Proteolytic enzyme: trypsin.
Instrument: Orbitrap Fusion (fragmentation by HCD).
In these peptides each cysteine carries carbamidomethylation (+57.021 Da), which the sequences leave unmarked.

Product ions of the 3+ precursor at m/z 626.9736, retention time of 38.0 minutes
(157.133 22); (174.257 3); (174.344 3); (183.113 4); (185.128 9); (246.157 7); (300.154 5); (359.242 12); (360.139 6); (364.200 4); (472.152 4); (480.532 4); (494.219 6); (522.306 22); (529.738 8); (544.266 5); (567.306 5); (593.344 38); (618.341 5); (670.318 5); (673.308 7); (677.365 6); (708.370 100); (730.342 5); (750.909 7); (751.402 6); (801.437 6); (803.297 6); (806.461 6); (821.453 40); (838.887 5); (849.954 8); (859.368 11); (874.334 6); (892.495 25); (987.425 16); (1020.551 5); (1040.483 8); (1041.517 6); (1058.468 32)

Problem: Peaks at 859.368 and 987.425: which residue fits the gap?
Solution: A gap of 128.057 fits glutamine (Q), residue mass 128.059.

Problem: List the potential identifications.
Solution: AITEEEGEQALDAYLAR
Est. probability: 99%

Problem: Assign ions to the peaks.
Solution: 157.133 is a2+, 185.128 is b2+, 246.157 is y2+, 359.242 is y3+, 360.139 is int. TEE, 522.306 is y4+, 544.266 is b5+, 593.344 is y5+, 673.308 is b6+, 708.370 is y6+, 821.453 is y7+, 838.887 is y15-H2O++, 859.368 is b8+, 892.495 is y8+, 987.425 is b9+, 1020.551 is y9+, 1058.468 is b10+

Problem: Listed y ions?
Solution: y2, y3, y4, y5, y6, y7, y8 and y9.

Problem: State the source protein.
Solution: Multifunctional 2-oxoglutarate metabolism enzyme (kgd, A0A0D8FS52), residues 840 to 856.